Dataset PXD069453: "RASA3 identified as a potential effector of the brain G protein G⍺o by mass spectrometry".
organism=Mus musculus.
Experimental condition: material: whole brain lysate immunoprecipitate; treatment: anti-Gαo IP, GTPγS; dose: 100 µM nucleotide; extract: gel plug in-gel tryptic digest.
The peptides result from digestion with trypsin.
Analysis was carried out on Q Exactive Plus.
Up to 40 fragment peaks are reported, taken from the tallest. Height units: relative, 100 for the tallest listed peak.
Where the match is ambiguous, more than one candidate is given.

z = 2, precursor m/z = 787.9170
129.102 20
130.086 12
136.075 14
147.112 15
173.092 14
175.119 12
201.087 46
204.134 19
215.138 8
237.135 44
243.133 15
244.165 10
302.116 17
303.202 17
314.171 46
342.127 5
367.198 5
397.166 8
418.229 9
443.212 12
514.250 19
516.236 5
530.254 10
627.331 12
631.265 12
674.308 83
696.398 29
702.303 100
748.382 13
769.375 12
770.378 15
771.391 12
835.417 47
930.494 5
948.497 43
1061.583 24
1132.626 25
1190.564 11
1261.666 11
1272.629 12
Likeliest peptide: AELEALLSSKDDVGK 99%
Mods: none
Chemical formula: C67H115N17O26
Calculated monoisotopic mass: 1573.8199 Da
Mass error: -0.3 ppm
Matched intensity: 52%
Bonds covered: 11 of 14
Protein match: Myosin-14 (Myh14, Q6URW6)
Residues: 1532-1546
What each peak is:
129.102 20 y1-H2O
130.086 12 y1-NH3
136.075 14 ?
147.112 15 y1
173.092 14 a2
175.119 12 ?
201.087 46 b2
204.134 19 y2
215.138 8 EL-CO internal
237.135 44 ?
243.133 15 EL internal
244.165 10 ?
302.116 17 ?
303.202 17 y3
314.171 46 b3
342.127 5 ?
367.198 5 ?
397.166 8 ?
418.229 9 y4
443.212 12 b4
514.250 19 b5
516.236 5 ?
530.254 10 ?
627.331 12 b6
631.265 12 ?
674.308 83 ?
696.398 29 ?
702.303 100 ?
748.382 13 y7
769.375 12 ?
770.378 15 ?
771.391 12 ?
835.417 47 y8
930.494 5 y9-H2O
948.497 43 y9
1061.583 24 y10
1132.626 25 y11
1190.564 11 ?
1261.666 11 y12
1272.629 12 b12